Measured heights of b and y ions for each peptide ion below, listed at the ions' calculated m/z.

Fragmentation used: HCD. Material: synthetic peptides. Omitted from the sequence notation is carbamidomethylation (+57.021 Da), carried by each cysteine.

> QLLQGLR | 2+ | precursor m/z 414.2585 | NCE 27
<peaks>
175.119 <16> (y1)
237.145 <3> (y4 2+)
242.150 <19> (b2)
288.203 <5> (y2)
293.687 <13> (y5 2+)
345.224 <71> (y3)
355.234 <9> (b3)
473.283 <73> (y4)
586.367 <100> (y5)
699.451 <11> (y6)
</peaks>

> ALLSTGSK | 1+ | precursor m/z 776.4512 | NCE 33
<peaks>
147.113 <9> (y1)
185.128 <41> (b2)
234.145 <13> (y2)
291.166 <54> (y3)
298.213 <25> (b3)
385.245 <10> (b4)
392.214 <75> (y4)
479.246 <100> (y5)
486.292 <2> (b5)
543.314 <5> (b6)
592.330 <59> (y6)
630.346 <3> (b7)
705.414 <10> (y7)
</peaks>

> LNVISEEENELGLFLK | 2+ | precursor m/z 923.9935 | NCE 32
<peaks>
147.113 <4> (y1)
228.134 <100> (b2)
260.197 <6> (y2)
327.203 <60> (b3)
407.265 <12> (y3)
440.287 <3> (b4)
520.349 <4> (y4)
577.371 <16> (y5)
690.455 <8> (y6)
819.497 <3> (y7)
933.540 <6> (y8)
1062.583 <6> (y9)
1191.626 <9> (y10)
1320.668 <7> (y11)
1407.700 <30> (y12)
1520.784 <11> (y13)
1619.853 <2> (y14)
</peaks>

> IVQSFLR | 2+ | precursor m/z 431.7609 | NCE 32
<peaks>
175.119 <28> (y1)
213.160 <11> (b2)
288.203 <7> (y2)
375.219 <3> (y6 2+)
435.271 <6> (y3)
522.303 <38> (y4)
650.362 <100> (y5)
749.430 <31> (y6)
</peaks>